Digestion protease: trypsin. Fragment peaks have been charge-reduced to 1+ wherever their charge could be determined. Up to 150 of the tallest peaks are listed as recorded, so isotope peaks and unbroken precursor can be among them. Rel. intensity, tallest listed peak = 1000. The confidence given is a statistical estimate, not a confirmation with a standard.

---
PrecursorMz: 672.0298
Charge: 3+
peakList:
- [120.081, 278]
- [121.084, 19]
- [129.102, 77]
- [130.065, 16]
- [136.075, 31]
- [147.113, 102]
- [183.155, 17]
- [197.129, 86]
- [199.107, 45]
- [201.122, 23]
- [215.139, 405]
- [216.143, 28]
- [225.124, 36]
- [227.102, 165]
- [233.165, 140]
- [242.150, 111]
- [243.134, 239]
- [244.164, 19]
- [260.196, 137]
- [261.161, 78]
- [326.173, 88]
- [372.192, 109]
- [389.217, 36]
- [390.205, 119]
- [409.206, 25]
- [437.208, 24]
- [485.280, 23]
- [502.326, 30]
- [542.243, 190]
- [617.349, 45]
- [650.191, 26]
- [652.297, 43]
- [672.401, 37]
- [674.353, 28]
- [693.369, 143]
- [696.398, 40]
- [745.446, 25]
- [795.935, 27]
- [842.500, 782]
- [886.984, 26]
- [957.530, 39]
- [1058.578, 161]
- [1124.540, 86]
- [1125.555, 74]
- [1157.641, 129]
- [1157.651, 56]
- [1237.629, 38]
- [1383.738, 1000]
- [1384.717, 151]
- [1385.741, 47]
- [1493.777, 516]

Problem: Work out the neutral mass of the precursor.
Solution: 2013.068 Da = 3 × (m/z − 1.00728).

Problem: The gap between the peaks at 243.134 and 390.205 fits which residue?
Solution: Gap: 147.071 | Match: phenylalanine (F) | Residue mass: 147.068

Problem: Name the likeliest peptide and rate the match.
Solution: ELFLQPEVTDPKDIELK
Confidence: 99%

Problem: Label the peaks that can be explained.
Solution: 120.081 is imm. F; 121.084 is imm. F 13C; 129.102 is y(1)-H2O; 147.113 is y(1); 199.107 is int(PE-CO); 201.122 is int(VT); 215.139 is a(2); 216.143 is a(2) 13C; 225.124 is b(2)-H2O; 227.102 is int(PE); 233.165 is int(LF-CO); 242.150 is int(LQ); 243.134 is b(2); 260.196 is y(2); 261.161 is int(LF); 326.173 is int(PEV); 372.192 is b(3)-H2O; 389.217 is int(FLQ); 390.205 is b(3); 485.280 is b(4)-H2O; 502.326 is y(4); 542.243 is int(PEVTD); 617.349 is y(5); 696.398 is int(PKDIEL); 745.446 is y(6); 842.500 is y(7); 957.530 is y(8); 1058.578 is y(9); 1157.641 is y(10); 1383.738 is y(12); 1493.777 is y(13)-H2O

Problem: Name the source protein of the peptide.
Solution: Flap endonuclease 1 (LOC113494318, A0A7E5VJE0, Trichoplusia ni), residues 281 to 297.

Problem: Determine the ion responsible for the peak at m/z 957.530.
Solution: m/z: 957.530 | Ion: y(8) | Description: the last 8 residues (DPKDIELK), charge 1+

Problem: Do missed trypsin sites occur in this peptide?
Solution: 1 left uncut: after K12.

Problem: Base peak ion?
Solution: Ion y(12) is the peak at m/z 1383.738: the last 12 residues (PEVTDPKDIELK), charge 1+.